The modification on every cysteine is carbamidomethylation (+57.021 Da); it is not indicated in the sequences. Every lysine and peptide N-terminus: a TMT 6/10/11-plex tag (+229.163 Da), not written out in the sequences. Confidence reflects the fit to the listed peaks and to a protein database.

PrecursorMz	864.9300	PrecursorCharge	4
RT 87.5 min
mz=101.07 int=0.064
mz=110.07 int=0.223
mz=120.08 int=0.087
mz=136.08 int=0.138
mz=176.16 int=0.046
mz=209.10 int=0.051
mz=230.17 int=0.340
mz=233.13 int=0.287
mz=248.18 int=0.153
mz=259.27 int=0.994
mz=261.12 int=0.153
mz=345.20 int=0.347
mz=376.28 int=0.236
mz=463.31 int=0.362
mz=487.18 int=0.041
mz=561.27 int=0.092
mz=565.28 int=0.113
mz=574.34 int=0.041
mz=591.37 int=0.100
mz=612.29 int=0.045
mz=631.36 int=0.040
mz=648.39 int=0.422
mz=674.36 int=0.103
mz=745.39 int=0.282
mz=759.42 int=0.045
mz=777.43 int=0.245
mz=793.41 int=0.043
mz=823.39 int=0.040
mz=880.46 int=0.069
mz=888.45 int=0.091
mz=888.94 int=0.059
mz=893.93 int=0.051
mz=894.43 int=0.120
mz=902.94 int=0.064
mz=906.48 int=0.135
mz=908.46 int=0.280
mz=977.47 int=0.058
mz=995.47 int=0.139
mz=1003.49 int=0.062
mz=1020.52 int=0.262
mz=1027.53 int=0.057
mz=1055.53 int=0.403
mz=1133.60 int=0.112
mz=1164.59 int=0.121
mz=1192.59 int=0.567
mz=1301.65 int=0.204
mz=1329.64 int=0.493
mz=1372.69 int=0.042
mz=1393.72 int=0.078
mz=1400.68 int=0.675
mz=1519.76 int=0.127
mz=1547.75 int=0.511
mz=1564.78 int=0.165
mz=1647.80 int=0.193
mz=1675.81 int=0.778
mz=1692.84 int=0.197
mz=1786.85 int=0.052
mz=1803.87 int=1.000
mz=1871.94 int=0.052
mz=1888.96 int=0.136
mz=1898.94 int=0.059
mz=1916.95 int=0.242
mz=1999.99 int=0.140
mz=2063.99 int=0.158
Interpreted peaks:
* 376.28 = y1
* 463.31 = y2
* 591.37 = y3
* 648.39 = y4
* 777.43 = y5
* 906.48 = y6
* 1020.52 = y7
* 1133.60 = y8
* 1393.72 = y10
* 345.20 = b1
* 561.27 = b3
* 674.36 = b4
* 745.39 = b5
* 908.46 = b6
* 1055.53 = b7
* 1192.59 = b8
* 1329.64 = b9
* 1400.68 = b10
* 1547.75 = b11
* 1675.81 = b12
* 1803.87 = b13
* 1916.95 = b14
* 2063.99 = b15
* 574.34 = y3-NH3
* 631.36 = y4-NH3
* 759.42 = y5-H2O
* 1003.49 = y7-NH3
* 1786.85 = b13-NH3
* 893.93 = b13-NH3++
* 1898.94 = b14-H2O
* 1999.99 = b15-CH4SO
* 1027.53 = a7
* 1164.59 = a8
* 1301.65 = a9
* 1372.69 = a10
* 1519.76 = a11
* 1888.96 = a14
* 209.10 = int. HA
* 233.13 = int. PY-CO
* 261.12 = int. PY
* 101.07 = imm Q
* 110.07 = imm H
* 120.08 = imm F
* 136.08 = imm Y
* 230.17 = tag ion
What it could be:
* N[Deamidated]SELAYFHHAFQQIM[Oxidation]PYLNEEGQSK (99%)
Chemical formula: C150[13C]8H232N36[15N]2O47S
Theoretical neutral mass: 3455.6862 Da
Explained intensity: 80%
Bonds covered: 22 of 24
Protein: Uncharacterized protein YfhS (yfhS, O31585)
Position in protein: 20-44

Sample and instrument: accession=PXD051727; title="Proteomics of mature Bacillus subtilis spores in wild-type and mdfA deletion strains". Source species: Bacillus subtilis PY79. The sample: strain: PY79; material: mature spores; extract: high pH reversed-phase peptide fraction; fraction: 5. Proteins were subjected to digestion with trypsin. What were the spectra measured on? Orbitrap Fusion.